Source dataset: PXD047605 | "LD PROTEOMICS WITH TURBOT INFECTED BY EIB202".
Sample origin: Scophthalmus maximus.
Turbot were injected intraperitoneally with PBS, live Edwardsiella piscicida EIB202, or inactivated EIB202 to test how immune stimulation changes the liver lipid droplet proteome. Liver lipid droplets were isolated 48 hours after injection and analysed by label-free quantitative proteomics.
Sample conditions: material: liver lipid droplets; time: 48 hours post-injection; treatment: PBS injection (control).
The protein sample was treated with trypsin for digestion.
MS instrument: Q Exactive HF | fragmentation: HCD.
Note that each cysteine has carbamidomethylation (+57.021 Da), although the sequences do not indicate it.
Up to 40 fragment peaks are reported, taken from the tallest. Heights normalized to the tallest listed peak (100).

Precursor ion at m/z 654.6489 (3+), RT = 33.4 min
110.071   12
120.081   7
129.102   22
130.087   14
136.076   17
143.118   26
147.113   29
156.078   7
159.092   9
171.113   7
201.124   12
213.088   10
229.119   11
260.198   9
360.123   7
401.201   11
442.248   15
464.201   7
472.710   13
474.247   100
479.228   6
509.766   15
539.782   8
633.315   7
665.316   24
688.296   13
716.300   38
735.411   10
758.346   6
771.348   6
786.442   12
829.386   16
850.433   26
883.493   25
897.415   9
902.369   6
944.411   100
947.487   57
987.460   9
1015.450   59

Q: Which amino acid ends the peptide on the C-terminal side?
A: K, lysine.

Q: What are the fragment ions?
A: 129.102: y1-H2O | 130.087: y1-NH3 | 147.113: y1 | 159.092: imm(W) | 201.124: internal-DL-CO | 213.088: internal-PD | 229.119: internal-DL | 260.198: y2 | 360.123: internal-PDM(ox) | 442.248: y8-CH4SO 2+ | 464.201: b7-NH3 2+ | 472.710: b7 2+ | 474.247: y8 2+ | 509.766: y9 2+ | 633.315: p-CH4SO 3+ | 688.296: internal-PDM(ox)TNI | 716.300: b5 | 735.411: y6 | 829.386: b6 | 850.433: y7 | 883.493: y8-CH4SO | 944.411: b7 | 947.487: y8 | 987.460: a8 | 1015.450: b8

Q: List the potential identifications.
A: WREEDLDAPDM(ox)TNIIK, probability 0.99

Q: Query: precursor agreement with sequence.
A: Using the theoretical m/z of 654.6473, one obtains an error of +2.5 ppm.

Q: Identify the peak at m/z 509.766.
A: You are looking at y9 2+ at m/z 509.766, which corresponds to the last 9 residues (APDMTNIIK), charge 2+.

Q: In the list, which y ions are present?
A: y1, y2, y6, y7, y8 and y9.

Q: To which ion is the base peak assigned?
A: m/z: 474.247 | Ion: y8 2+ | Description: the last 8 residues (PDMTNIIK), charge 2+